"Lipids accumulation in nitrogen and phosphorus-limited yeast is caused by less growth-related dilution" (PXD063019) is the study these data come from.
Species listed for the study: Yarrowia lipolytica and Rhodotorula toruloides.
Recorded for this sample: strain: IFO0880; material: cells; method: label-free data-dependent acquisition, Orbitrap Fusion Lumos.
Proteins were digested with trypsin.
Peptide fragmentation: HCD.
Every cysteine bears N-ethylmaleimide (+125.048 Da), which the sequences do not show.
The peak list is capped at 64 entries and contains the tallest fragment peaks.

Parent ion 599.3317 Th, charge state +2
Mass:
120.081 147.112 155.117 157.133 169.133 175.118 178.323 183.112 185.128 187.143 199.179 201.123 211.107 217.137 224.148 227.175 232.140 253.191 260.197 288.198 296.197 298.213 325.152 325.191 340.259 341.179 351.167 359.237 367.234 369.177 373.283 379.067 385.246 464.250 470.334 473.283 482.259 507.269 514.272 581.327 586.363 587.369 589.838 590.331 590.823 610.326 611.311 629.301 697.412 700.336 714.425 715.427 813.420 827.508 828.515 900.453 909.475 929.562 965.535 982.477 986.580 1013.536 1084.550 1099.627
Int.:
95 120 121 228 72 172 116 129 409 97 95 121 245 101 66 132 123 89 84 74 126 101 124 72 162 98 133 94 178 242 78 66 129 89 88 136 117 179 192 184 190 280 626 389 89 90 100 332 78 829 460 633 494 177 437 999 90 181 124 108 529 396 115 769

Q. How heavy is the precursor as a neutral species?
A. 1196.649 Da. Working: subtract the proton mass 1.00728 from the m/z, then multiply by 2.

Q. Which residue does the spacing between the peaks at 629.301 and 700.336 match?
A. The gap is 71.035, which matches alanine (A), residue mass 71.037.

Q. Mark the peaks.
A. a2 at 157.133; y1 at 175.118; b2 at 185.128; b3 at 298.213; b4-H2O at 367.234; b4 at 385.246; y10^2 at 507.269; y5 at 514.272; prec-H2O^2 at 590.331; prec-NH3^2 at 590.823; y6 at 629.301; y7 at 700.336; y8 at 813.420; y9 at 900.453; b10-NH3 at 909.475; y10 at 1013.536

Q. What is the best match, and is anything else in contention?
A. LALSLADNAGPR
Posterior probability: 99%

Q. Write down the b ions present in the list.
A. b2, b3 and b4.

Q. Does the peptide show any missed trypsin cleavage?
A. The peptide contains none.

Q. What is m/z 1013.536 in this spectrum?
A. For m/z 1013.536, the assignment is y10: the last 10 residues (LSLADNAGPR), charge 1+.